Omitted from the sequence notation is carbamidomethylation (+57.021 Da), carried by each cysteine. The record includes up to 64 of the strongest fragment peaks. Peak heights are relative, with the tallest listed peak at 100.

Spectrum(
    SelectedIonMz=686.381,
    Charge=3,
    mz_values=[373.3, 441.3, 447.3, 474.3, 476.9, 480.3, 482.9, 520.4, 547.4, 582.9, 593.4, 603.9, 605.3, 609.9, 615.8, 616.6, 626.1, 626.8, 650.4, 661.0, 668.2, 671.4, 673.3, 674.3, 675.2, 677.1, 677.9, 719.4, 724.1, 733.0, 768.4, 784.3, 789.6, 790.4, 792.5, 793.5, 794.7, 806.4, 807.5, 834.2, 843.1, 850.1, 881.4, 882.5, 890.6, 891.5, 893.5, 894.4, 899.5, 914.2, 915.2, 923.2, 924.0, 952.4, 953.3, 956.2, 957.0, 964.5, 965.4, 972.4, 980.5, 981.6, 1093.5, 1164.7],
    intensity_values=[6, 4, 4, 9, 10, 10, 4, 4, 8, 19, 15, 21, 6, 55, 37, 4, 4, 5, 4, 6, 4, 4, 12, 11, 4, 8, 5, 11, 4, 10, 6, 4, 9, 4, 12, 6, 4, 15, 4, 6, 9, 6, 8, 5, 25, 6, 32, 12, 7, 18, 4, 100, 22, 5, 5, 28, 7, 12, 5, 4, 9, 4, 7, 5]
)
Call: VLPGILGGSADLASSNMTLLK 0.50 / VLPGLLGGSADLASSNMTLLK 0.50
These differ only by I and L, which have the same mass.
Precursor neutral mass: 2056.121 Da
Fragment ions for the leading candidate: 373.3 [y3], 474.3 [y4], 480.3 [b5], 547.4 [b12^2+], 582.9 [b13^2+], 593.4 [b6], 605.3 [y5], 650.4 [b7], 719.4 [y6], 733.0 [y15^2+], 789.6 [y16^2+], 792.5 [b17^2+], 806.4 [y7], 807.5 [y7 13C], 843.1 [b18^2+], 890.6 [b19-18^2+], 893.5 [y8], 894.4 [y8 13C], 899.5 [b19^2+], 914.2 [y19-18^2+], 923.2 [y19^2+], 956.2 [b20^2+], 964.5 [y9], 965.4 [y9 13C], 980.5 [b11], 981.6 [b11 13C], 1164.7 [b13]

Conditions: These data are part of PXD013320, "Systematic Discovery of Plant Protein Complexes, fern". Source species: Ceratopteris richardii. Proteins were subjected to digestion with trypsin. What were the spectra measured on? Orbitrap Fusion. The fragment scans are low resolution (about ±0.5 m/z).